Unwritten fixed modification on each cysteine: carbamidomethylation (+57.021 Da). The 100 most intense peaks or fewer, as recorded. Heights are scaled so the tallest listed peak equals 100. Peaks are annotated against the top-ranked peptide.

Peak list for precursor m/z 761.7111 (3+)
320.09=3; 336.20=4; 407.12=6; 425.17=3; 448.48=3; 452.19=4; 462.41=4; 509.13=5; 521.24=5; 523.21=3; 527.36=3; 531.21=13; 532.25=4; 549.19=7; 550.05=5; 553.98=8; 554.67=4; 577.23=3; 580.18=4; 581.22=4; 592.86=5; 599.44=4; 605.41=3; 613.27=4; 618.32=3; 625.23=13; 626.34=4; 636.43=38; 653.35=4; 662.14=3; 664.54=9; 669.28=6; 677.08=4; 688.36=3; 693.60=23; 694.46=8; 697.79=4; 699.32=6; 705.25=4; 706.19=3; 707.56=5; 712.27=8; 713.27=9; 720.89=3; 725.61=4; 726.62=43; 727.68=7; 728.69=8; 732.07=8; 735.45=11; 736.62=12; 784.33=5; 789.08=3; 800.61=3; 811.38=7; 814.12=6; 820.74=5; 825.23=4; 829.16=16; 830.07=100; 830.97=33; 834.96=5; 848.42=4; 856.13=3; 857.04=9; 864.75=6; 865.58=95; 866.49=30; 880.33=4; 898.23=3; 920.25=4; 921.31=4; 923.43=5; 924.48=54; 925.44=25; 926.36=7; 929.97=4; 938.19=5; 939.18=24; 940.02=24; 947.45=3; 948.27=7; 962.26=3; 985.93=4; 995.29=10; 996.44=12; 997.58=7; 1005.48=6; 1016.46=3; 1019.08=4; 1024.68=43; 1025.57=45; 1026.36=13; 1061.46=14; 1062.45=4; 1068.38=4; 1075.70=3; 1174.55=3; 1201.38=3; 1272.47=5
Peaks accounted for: 407.12 b4, 452.19 y4, 531.21 y9^2+, 553.98 y14^3+ or b5, 599.44 y5, 625.23 b6, 626.34 b6 isotope, 636.43 y11^2+, 693.60 y12^2+, 712.27 y6, 811.38 b7, 830.07 y14^2+, 865.58 y15^2+, 898.23 b8, 924.48 y8, 925.44 y8 isotope, 939.18 y16^2+, 995.29 b9-NH3, 996.44 y17^2+, 1024.68 y18^2+, 1061.46 y9, 1062.45 y9 isotope, 1174.55 y10
Interpretation: AYGDFAWSNPLHPDIFPGLR[+10.0083]
Assignment confidence: almost certain
Not ruled out: none
Elemental formula: C102[13C]6H149N23[15N]4O28; Calculated monoisotopic mass: 2282.1148 Da; Error: -1.5 ppm; Bond coverage: 14 of 19; Protein match: Sphingosine-1-phosphate lyase 1 (SGPL1, O95470); Location: 163-182; Protein's organism: Homo sapiens; Observed mass: 2282.111 Da; Stretches of unproven order: A1-Y2, P13-D14, P17-R20

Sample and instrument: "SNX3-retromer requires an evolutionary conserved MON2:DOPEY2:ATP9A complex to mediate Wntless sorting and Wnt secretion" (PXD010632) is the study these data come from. Biological source: Homo sapiens. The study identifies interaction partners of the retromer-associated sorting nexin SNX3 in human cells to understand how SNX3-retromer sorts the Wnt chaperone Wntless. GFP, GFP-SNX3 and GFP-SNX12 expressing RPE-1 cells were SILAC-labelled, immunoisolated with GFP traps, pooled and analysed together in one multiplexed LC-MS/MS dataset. Sample details: strain: RPE-1; material: cell lysate; extract: GFP nanotrap immunoprecipitation; silac channels: GFP (light), GFP-SNX3 (medium), GFP-SNX12 (heavy). The sample was digested using trypsin. The instrument in this experiment was LTQ Orbitrap Velos; ions were fragmented by CID. Low-resolution MS/MS; allow 0.5 m/z on fragment masses.